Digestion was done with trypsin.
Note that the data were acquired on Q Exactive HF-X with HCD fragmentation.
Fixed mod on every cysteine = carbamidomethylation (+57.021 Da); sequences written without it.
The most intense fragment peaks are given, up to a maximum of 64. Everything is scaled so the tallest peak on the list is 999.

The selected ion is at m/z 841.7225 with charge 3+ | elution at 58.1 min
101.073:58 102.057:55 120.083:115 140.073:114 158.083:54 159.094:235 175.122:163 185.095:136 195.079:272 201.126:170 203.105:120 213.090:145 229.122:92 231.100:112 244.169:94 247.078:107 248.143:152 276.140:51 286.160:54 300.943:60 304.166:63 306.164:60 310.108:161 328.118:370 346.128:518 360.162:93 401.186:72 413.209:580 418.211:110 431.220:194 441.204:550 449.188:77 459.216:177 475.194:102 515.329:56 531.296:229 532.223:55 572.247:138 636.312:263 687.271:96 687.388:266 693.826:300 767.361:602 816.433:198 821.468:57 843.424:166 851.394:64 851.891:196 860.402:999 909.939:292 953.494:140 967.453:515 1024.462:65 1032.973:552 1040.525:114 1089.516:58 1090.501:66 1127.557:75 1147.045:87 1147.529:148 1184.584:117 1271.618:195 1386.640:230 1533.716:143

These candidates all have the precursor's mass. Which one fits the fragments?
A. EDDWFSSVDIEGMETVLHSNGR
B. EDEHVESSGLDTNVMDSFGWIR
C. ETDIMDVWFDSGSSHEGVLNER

The answer is C, ETDIMDVWFDSGSSHEGVLNER. b and y ions matched: 1 for A, 2 for B and 24 for C.

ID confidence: secure, 99%
Interpreted peaks: 175.12 y1, 304.17 y2, 418.21 y3, 531.30 y4, 687.39 y6, 816.43 y7, 953.49 y8, 1040.53 y9, 1127.56 y10, 1184.58 y11, 1271.62 y12, 636.31 y12 2+, 1386.64 y13, 693.83 y13 2+, 1533.72 y14, 767.36 y14 2+, 860.40 y15 2+, 909.94 y16 2+, 967.45 y17 2+, 1032.97 y18 2+, 1089.52 y19 2+, 231.10 b2, 346.13 b3, 459.22 b4, 401.19 y3-NH3, 851.39 y15-H2O 2+, 851.89 y15-NH3 2+, 1024.46 y18-NH3 2+, 213.09 b2-H2O, 328.12 b3-H2O, 441.20 b4-H2O, 572.25 b5-H2O, 687.27 b6-H2O, 102.06 a1, 203.11 a2, 431.22 a4, 201.13 int(DI-CO), 229.12 int(DI), 247.08 int(MD), 286.16 int(VW), 360.16 int(DIM), 449.19 int(WFD), 475.19 int(DIMD), 120.08 immonium F, 159.09 immonium W